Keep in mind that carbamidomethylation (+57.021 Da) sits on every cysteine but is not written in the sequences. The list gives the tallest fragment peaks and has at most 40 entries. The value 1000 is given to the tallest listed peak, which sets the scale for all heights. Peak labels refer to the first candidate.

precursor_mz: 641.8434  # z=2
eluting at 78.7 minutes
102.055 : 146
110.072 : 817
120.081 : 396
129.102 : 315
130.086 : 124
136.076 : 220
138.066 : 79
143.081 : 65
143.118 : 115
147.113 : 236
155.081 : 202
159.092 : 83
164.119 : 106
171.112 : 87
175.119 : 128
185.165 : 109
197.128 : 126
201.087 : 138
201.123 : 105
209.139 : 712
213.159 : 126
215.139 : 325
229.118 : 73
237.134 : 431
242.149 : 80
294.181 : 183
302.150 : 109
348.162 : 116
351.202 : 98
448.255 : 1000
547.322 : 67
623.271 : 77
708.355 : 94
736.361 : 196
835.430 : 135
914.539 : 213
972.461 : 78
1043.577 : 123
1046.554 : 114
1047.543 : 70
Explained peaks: E immonium = 102.055 | H immonium = 110.072 | F immonium = 120.081 | y1-H2O = 129.102 | y1-NH3 = 130.086 | int GL-CO = 143.118 | y1 = 147.113 | int PG = 155.081 | int GL = 171.112 | int LV-CO = 185.165 | int VP = 197.128 | int EA = 201.087 | int VE-CO = 201.123 | a2 = 209.139 | int LV = 213.159 | int VE = 229.118 | b2 = 237.134 | int AGL = 242.149 | y2 = 294.181 | int PGF = 302.150 | b3-H2O = 348.162 | y3 = 351.202 | y4 = 448.255 | y5 = 547.322 | b6 = 623.271 | b7 = 736.361 | b8 = 835.430 | y10 = 1046.554
Best hit: HVEEAGLVPGFK, 0.99
Modifications: none | Formula: C59H91N15O17 | Bond coverage: 7 of 11 | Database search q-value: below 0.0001 | Species: Glycine max

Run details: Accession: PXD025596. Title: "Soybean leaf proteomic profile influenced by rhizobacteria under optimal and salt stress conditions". The sample under study is from Glycine max. Sample details: material: leaf; setting: growth chamber, vermiculite; time: 28 days after planting. Cleavage enzyme: trypsin. Acquisition was done on Q Exactive HF.